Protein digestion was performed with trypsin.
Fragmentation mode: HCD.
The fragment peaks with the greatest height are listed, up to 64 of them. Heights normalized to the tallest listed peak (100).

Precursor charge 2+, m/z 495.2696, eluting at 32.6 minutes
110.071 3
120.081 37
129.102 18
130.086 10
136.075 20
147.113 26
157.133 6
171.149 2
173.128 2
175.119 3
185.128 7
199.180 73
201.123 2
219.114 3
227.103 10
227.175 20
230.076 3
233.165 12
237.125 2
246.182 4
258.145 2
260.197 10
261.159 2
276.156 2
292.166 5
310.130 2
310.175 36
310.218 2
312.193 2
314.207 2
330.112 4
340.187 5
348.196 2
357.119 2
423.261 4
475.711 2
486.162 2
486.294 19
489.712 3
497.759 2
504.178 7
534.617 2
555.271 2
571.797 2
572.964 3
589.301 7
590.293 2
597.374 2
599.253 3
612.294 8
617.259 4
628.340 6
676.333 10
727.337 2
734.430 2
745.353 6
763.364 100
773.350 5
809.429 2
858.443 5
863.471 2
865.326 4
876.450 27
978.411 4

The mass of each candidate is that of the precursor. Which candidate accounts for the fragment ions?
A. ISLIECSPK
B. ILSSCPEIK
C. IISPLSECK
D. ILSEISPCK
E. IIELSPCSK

Selected: B, ILSSCPEIK. b and y ions matched to peaks: 5 for A, 9 for B, 6 for C, 6 for D and 4 for E.

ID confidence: 99%
Peak annotations: y1-H2O = 129.102 | y1-NH3 = 130.086 | y1 = 147.113 | internal-LS-CO = 173.128 | a2 = 199.180 | internal-LS = 201.123 | internal-PE = 227.103 | b2 = 227.175 | y2 = 260.197 | b3 = 314.207 | internal-CPE = 330.112 | internal-PEI = 340.187 | y4 = 486.294 | y5 = 589.301 | y6 = 676.333 | y7-H2O = 745.353 | y7 = 763.364 | y8-H2O = 858.443 | y8 = 876.450